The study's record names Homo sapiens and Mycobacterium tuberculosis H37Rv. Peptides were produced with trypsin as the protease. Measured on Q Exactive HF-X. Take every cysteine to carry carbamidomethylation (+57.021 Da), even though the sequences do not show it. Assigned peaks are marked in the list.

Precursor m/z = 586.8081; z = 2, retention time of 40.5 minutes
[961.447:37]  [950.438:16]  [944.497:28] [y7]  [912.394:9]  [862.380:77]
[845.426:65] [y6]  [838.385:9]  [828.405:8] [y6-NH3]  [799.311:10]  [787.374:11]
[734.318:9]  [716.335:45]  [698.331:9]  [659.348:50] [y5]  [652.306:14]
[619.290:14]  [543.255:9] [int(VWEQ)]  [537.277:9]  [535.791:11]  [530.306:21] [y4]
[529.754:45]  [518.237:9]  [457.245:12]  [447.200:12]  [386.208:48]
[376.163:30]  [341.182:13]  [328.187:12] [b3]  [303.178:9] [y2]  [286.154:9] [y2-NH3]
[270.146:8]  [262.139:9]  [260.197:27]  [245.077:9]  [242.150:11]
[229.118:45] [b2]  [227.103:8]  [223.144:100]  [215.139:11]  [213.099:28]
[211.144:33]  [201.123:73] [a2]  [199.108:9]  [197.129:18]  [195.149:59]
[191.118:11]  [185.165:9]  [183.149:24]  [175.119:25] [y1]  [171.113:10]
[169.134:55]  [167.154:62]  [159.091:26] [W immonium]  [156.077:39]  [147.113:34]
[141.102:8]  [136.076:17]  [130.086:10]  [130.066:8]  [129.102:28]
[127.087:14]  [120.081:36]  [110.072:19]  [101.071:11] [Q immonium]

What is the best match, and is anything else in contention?
DIVWEQVQR, very high